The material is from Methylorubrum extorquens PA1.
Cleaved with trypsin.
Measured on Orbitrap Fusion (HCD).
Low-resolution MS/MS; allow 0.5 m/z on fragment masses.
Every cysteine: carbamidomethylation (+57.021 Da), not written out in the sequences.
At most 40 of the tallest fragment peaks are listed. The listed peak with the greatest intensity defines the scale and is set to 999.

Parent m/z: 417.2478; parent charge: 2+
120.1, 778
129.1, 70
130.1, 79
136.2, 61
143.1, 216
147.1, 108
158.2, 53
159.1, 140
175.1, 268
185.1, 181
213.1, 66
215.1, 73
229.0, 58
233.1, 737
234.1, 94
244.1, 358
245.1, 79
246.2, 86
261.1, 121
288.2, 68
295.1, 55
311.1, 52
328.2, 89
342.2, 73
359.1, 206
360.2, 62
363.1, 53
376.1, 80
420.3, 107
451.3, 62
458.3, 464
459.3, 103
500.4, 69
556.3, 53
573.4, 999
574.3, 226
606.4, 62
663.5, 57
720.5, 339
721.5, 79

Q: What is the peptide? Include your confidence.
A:
* LFDVLAR (prob. 99%)

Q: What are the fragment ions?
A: y1 175.1, y2 246.2, y3 359.1, y4 458.3, y5 573.4, y6 720.5, b2 261.1, b3 376.1, y1-NH3 158.2, y2-NH3 229.0, y3-NH3 342.2, y5-NH3 556.3, a2 233.1, F immonium 120.1, y3 M+1 360.2, y4 M+1 459.3, y5 M+1 574.3, y6 M+1 721.5